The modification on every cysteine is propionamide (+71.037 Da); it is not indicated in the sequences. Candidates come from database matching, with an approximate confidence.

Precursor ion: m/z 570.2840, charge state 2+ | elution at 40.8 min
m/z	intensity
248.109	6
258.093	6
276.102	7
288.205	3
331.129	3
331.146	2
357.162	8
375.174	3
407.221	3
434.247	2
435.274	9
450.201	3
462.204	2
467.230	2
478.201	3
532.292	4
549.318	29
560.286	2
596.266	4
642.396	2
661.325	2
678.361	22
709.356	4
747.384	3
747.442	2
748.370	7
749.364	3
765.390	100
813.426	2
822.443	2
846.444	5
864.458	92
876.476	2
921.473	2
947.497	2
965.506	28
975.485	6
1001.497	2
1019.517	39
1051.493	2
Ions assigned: 288.205 = y2 | 435.274 = y3 | 549.318 = y4 | 678.361 = y5 | 765.390 = y6 | 864.458 = y7 | 965.506 = y8 | 276.102 = b2 | 375.174 = b3 | 462.204 = b4 | 532.292 = y4-NH3 | 747.384 = y6-H2O | 748.370 = y6-NH3 | 846.444 = y7-H2O | 947.497 = y8-H2O | 258.093 = b2-H2O | 357.162 = b3-H2O | 248.109 = a2 | 331.129 = int SEN
Likeliest peptide: CTVSENFLR
Certainty: 0.99
Chemical formula: C48H78N14O16S | Precursor mass error: +8.2 ppm | Intensity explained: 79% | Bond coverage: 7 of 8 | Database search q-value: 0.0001 | Protein's organism: Homo sapiens | Neutral mass: 1138.553 Da | Specificity: one end was not made by the enzyme

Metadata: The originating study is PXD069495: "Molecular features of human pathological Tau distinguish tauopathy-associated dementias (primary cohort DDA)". Species of origin: Homo sapiens. Sample conditions: material: cerebral cortex; clinical group: Alzheimer disease; extract: sarkosyl-insoluble fraction. The digest was prepared with trypsin. Instrument | timsTOF Pro.